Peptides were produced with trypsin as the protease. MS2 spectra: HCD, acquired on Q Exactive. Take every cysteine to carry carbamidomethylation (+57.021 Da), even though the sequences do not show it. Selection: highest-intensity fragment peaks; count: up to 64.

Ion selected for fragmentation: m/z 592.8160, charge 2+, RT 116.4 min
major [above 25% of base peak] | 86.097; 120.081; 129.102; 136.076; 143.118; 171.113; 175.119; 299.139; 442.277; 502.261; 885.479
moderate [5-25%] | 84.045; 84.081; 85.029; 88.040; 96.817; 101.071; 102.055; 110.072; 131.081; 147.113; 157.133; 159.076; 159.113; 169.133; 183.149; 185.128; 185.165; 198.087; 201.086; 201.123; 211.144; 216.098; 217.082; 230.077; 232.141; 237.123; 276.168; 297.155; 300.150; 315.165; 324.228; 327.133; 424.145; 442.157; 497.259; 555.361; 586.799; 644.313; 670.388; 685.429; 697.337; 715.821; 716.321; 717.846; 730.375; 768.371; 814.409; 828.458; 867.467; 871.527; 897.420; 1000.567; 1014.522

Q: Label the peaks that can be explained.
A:
E-H2O immonium 84.05
L/I immonium 86.10
D immonium 88.04
E immonium 102.06
a_2 143.12
b_2 171.11
y_1 175.12
int GGT-H2O 198.09
int GGT 216.10
y_2 232.14
int LPI 324.23
y_4 442.28
y_5 555.36
y_6 670.39
y_8 828.46
y_9-H2O 867.47
y_9 885.48
y_10 1014.52

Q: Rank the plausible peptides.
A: GLEGGTDLPIGR
Match probability: 0.99
Other candidates: none